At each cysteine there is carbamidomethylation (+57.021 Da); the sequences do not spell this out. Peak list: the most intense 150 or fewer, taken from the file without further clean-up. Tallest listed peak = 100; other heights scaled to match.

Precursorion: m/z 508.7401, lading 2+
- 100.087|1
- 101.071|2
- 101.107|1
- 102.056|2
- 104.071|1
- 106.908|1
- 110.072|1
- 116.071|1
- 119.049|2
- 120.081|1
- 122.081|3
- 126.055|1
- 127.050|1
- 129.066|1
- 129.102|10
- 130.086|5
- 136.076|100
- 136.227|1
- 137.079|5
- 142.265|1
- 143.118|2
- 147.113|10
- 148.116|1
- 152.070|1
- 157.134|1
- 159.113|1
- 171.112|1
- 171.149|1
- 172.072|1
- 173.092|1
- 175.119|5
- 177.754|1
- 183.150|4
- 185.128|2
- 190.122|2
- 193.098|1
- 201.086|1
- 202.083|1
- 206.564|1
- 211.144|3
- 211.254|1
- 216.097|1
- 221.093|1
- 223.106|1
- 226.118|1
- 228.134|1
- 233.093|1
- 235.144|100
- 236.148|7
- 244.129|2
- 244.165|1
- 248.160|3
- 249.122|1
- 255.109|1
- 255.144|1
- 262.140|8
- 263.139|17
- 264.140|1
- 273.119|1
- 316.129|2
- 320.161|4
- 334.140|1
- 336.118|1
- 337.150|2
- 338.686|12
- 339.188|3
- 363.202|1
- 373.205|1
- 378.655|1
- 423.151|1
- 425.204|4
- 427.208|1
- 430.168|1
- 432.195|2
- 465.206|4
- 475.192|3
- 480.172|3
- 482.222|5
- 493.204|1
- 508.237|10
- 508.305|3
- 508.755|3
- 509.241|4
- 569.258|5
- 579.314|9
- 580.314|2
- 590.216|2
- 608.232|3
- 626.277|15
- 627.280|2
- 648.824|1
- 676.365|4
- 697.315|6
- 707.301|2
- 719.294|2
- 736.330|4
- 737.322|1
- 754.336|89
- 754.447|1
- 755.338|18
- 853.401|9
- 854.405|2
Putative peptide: YVGAGSGYDK [secure]
PTMs: none
Chemical formula: C45H65N11O16
Calculated monoisotopic mass: 1015.4611 Da
Precursor mass error: +4.5 ppm
Intensity explained: 76%
Species: Marchantia polymorpha
Neutral mass: 1015.466 Da
Order not fixed by the main ion series: none
Ion assignments: 147.113 y(1), 262.140 y(2), 425.204 y(3), 482.222 y(4), 569.258 y(5), 626.277 y(6), 697.315 y(7), 754.336 y(8), 853.401 y(9), 427.208 y(9)^2+, 263.139 b(2), 320.161 b(3), 129.102 y(1)-18, 130.086 y(1)-17, 244.129 y(2)-18, 736.330 y(8)-18, 737.322 b(8)-18, 235.144 a(2), 101.071 int GA-28, 129.066 int GA, 193.098 int GY-28, 202.083 int GSG, 216.097 int AGS, 221.093 int GY, 228.134 int VGA, 273.119 int GAGS, 336.118 int GYD, 423.151 int SGYD, 101.107 Imm-K, 136.076 Imm-Y, 137.079 Imm-Y M+1, 148.116 y(1) M+1, 236.148 a(2) M+1, 264.140 b(2) M+1, 627.280 y(6) M+1, 755.338 y(8) M+1, 854.405 y(9) M+1

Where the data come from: Source species: Marchantia polymorpha. Recorded for this sample: run type: fraction series; material: thallus with rhizoids; pooled conditions: Tak-1, Tak-2, Mpfer-1, Mpmri-1; extract: strong cation exchange fractionation; fraction: SCX fraction 6. Enzyme used for proteolysis: trypsin. Instrument used: Q Exactive Plus. Fragmentation used: HCD.